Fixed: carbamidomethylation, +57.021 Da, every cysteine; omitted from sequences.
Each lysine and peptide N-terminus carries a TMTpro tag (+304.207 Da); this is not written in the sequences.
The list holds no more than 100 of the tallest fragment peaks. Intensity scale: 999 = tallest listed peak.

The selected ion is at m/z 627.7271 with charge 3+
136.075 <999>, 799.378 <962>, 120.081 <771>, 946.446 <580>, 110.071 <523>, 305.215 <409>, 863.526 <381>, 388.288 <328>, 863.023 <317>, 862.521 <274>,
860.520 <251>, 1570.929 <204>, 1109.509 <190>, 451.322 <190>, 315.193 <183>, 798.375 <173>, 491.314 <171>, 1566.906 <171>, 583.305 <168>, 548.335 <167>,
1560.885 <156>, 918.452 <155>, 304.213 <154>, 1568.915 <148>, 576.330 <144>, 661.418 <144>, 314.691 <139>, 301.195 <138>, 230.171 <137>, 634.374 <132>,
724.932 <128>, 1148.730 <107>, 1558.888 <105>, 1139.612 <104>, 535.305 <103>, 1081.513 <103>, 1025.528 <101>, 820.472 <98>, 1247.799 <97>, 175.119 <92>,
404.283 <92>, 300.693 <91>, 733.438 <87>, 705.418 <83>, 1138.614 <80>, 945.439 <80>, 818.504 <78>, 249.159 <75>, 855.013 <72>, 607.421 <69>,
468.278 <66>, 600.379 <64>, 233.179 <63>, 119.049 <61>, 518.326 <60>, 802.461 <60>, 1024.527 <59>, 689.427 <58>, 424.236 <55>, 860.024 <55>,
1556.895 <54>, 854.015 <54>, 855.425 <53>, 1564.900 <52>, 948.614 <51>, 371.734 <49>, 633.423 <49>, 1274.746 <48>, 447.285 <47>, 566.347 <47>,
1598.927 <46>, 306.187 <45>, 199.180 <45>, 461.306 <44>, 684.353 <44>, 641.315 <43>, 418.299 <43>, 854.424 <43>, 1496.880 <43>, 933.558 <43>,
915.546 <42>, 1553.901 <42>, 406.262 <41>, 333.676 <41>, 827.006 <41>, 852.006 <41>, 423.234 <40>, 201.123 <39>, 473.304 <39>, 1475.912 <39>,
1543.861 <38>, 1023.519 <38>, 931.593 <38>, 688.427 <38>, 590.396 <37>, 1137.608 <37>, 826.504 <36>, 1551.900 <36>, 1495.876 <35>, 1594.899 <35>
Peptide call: TEVVSLLLDRK
Est. probability: 90%
Formula: C72[13C]14H151N17[15N]4O24 | Monoisotopic mass: 1880.1592 Da | Share of listed intensity explained: 15% | Backbone bonds with an ion: 8 of 10 | Taxon: Homo sapiens | Precursor neutral mass: 1880.159 Da
Labelled peaks: y2++ = 304.21 | tag ion = 305.22 | b1 = 406.26 | y1 = 451.32 | b2 = 535.31 | y2-NH3 = 590.40 | y2 = 607.42 | b3 = 634.37 | y3-NH3 = 705.42 | b4 = 733.44 | b5-H2O = 802.46 | y4-NH3 = 818.50 | b5 = 820.47 | b6-H2O = 915.55 | y5-NH3 = 931.59 | b6 = 933.56 | y5 = 948.61 | y7 = 1148.73 | y8 = 1247.80 | b9 = 1274.75 | y10 = 1475.91

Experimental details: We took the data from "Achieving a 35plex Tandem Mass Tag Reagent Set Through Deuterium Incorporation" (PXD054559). The sample comes from Homo sapiens. Sample conditions: material: cells. Digest: trypsin. Fragmentation = HCD.